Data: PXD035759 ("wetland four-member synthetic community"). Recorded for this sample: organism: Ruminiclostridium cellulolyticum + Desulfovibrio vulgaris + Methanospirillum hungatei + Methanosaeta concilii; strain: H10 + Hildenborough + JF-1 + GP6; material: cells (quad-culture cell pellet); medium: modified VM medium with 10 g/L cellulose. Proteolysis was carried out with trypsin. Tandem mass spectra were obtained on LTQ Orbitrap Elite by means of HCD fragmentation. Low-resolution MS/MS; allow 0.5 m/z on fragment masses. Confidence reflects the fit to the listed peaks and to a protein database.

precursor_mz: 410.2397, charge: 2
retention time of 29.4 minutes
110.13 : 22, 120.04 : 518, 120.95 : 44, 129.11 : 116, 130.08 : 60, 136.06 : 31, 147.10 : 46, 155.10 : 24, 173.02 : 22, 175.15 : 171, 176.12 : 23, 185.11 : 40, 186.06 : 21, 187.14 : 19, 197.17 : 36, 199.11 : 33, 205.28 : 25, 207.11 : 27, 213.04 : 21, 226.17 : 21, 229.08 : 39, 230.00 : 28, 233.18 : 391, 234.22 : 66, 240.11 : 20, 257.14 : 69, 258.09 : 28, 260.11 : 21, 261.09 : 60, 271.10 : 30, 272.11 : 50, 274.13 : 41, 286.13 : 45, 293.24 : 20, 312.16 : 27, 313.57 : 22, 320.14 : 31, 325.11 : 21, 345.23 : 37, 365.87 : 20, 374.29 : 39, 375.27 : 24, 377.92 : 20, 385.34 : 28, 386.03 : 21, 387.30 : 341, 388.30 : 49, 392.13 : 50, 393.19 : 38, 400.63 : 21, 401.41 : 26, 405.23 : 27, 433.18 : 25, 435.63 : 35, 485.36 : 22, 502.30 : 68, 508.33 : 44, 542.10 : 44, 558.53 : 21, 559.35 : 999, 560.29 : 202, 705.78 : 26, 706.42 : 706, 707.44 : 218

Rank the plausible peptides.
IFGDIVR
Est. probability: 99%

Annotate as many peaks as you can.
559.35 = y5, 706.42 = y6, 120.04 = immonium F, 233.18 = a2, 387.30 = y3, 707.44 = y6 iso1, 560.29 = y5 iso1, 175.15 = y1, 257.14 = y2-NH3, 502.30 = y4, 261.09 = b2, 388.30 = y3 iso1, 274.13 = y2, 433.18 = b4

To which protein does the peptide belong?
Beta sliding clamp (Ccel_0002, B8I3R3, Ruminiclostridium cellulolyticum), residues 72 to 78.